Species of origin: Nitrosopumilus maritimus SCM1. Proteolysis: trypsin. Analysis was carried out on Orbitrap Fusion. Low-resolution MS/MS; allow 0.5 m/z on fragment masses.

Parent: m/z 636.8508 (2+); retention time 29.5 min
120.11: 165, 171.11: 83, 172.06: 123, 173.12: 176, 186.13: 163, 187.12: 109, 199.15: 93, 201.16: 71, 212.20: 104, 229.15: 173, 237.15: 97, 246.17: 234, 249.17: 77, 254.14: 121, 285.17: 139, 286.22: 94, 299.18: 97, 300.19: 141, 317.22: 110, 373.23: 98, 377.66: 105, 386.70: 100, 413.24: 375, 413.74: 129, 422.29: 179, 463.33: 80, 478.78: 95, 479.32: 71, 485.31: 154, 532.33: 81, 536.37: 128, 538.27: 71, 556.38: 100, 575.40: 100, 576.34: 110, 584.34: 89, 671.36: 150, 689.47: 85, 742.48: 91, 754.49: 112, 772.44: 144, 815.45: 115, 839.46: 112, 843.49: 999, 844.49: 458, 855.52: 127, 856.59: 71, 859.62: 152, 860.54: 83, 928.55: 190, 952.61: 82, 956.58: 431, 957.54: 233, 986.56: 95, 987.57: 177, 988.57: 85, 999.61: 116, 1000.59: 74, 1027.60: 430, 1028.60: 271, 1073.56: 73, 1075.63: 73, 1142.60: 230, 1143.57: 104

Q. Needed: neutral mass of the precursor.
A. Applying (m/z − 1.00728) × 2 yields 1271.687 Da.

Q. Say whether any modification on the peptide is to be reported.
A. No modifications to list.

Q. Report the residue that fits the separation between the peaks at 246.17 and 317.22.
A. Delta = 71.05; match: alanine (A) (residue mass 71.04).

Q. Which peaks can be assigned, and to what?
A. 246.17 is y2; 317.22 is y3; 485.31 is b4; 556.38 is b5; 671.36 is b6; 772.44 is b7; 843.49 is b8; 956.58 is b9; 1027.60 is b10; 229.15 is y2-NH3; 299.18 is y3-H2O; 300.19 is y3-NH3; 584.34 is y6-H2O; 254.14 is b2-NH3; 538.27 is b5-H2O; 754.49 is b7-H2O; 815.45 is a8; 928.55 is a9; 999.61 is a10; 413.24 is y4-NH3 or b8-H2O²⁺; 844.49 is b8 M+1; 957.54 is b9 M+1; 1028.60 is b10 M+1

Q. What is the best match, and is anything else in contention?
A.
1) RNTIADTAIANL	99%